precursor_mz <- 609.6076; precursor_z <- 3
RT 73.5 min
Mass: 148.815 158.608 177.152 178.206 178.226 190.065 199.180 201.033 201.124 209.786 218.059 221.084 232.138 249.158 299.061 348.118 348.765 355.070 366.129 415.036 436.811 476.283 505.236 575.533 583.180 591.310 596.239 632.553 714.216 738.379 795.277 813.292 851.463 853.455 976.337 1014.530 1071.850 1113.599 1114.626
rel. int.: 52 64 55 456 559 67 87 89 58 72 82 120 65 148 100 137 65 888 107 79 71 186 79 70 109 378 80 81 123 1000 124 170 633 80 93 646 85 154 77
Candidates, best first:
  GC[Carbamidomethyl]DSYMVYLFDK[GG]SK: 98%
Formula: C80H119N19O26S2; Monoisotopic mass: 1825.8015 Da; Precursor mass error: -0.3 ppm; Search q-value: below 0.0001; Source protein: Inhibitor of nuclear factor kappa-B kinase subunit alpha (CHUK, O15111); Protein positions: 378-391; Taxon: Homo sapiens; Observed mass: 1825.801 Da
Peak labels:
190.065  a2
218.059  b2
348.118  int DSY-H2O
366.129  int DSY
476.283  y3
583.180  b5
591.310  y4
714.216  b6
738.379  y5
795.277  b7-H2O
813.292  b7
851.463  y6
1014.530  y7
1113.599  y8

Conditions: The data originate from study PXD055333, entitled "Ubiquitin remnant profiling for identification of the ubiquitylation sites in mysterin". organism=Homo sapiens. Experimental condition: strain: HEK293T; material: cells; genotype: mysterin RING finger mutant (H4014N) overexpression; extract: K-ε-GG ubiquitin remnant peptide enrichment. The protein sample was treated with trypsin for digestion. How were the spectra acquired? On Orbitrap Fusion Lumos, using HCD.